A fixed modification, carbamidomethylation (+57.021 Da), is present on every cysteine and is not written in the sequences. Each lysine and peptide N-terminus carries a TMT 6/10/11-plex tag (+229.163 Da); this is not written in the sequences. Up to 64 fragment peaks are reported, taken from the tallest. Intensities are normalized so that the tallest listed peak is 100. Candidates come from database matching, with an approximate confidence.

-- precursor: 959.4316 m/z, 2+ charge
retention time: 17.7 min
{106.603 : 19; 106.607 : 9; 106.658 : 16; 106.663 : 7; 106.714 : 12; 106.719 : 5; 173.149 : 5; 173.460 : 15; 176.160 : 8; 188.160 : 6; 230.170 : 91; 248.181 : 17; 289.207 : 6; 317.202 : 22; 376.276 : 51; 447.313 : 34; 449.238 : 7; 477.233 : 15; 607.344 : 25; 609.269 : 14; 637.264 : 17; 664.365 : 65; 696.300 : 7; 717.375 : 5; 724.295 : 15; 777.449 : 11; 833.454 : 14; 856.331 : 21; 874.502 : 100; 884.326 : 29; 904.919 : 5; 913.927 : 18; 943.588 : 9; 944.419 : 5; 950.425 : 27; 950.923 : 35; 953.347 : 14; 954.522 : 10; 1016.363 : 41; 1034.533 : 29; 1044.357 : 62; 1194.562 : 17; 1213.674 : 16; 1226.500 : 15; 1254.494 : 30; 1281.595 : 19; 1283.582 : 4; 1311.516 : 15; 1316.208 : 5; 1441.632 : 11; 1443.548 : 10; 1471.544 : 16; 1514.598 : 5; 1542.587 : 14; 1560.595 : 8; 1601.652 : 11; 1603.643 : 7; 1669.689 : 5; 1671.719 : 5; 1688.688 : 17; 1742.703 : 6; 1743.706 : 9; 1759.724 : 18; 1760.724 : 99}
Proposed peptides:
1. SCCSCCPLGCAK, 0.99
Calculated mass: 1916.8441 Da; Matched intensity: 69%
Assignments: 874.502 is y6, 230.170 is tag ion, 664.365 is y4, 1044.357 is b6, 376.276 is y1, 1016.363 is a6, 950.923 is prec-NH3++, 447.313 is y2, 1254.494 is b8, 884.326 is b5, 1034.533 is y7, 950.425 is prec-H2O++, 607.344 is y3, 317.202 is b1, 856.331 is a5, 1281.595 is y9, 1194.562 is y8, 637.264 is b3, 1471.544 is b10, 1226.500 is a8, 724.295 is b4, 1311.516 is b9, 477.233 is b2, 1542.587 is b11, 609.269 is a3, 1441.632 is y10, 1601.652 is y11, 777.449 is y5, 1443.548 is a10, 696.300 is a4, 449.238 is a2, 289.207 is a1, 1514.598 is a11

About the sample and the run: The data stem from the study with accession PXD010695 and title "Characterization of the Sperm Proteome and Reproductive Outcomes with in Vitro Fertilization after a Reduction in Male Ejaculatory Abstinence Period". organism=Homo sapiens. Experimental condition: material: sperm from semen; clinical group: normal. Cleavage enzyme: trypsin. Instrument and fragmentation method: Orbitrap Fusion, HCD.